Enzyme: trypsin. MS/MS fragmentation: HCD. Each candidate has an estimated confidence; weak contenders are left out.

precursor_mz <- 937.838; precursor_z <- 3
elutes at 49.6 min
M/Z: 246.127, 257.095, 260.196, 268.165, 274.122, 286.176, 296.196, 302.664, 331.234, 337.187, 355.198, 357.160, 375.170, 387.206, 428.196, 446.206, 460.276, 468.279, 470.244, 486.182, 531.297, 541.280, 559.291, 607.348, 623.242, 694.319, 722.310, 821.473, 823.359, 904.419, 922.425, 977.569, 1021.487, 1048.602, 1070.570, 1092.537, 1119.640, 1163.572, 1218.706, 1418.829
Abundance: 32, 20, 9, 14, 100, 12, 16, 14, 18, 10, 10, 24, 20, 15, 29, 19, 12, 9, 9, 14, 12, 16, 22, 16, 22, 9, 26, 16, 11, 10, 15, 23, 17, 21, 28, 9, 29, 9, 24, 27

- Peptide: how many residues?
  The peptide has 27 residues.

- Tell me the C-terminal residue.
  K = lysine.

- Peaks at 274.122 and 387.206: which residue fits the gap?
  Taking the difference yields 113.084, in agreement with leucine or isoleucine (L/I), residue mass 113.084.

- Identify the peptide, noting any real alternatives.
  1. IC[Carbamidomethyl]LTALPSGEDHVTVVAAGVTLFEALK 99%

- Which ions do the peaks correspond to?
  274.122 (b2+); 246.127 (a2+); 1119.640 (y11+); 1070.570 (y21++); 1418.829 (y14+); 1218.706 (y12+); 357.160 (int. C[Carbamidomethyl]LT-H2O); 977.569 (y9+); 623.242 (int. PSGEDH); 559.291 (b5+); 1048.602 (y10+); 375.170 (int. C[Carbamidomethyl]LT); 446.206 (int. C[Carbamidomethyl]LTA); 331.234 (y3+); 541.280 (b5-H2O+); 607.348 (y5+); 821.473 (y7+); 387.206 (b3+); 268.165 (int. LTA-H2O); 486.182 (int. PSGED); 460.276 (y4+); 286.176 (int. LTA); 531.297 (a5+); 355.198 (int. LPSG); 260.196 (y2+); 470.244 (b4-H2O+)

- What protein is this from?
  transketolase (tkt, Q8I7C2), residues 493 to 519; it is shared, with other genes numbering 1.

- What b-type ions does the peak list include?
  b2, b3 and b5.

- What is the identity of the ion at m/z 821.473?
  m/z: 821.473 | Ion: y7+ | Description: the last 7 residues (TLFEALK), charge 1+

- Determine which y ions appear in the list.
  y2, y3, y4, y5, y7, y9, y10, y11, y12, y14 and y21.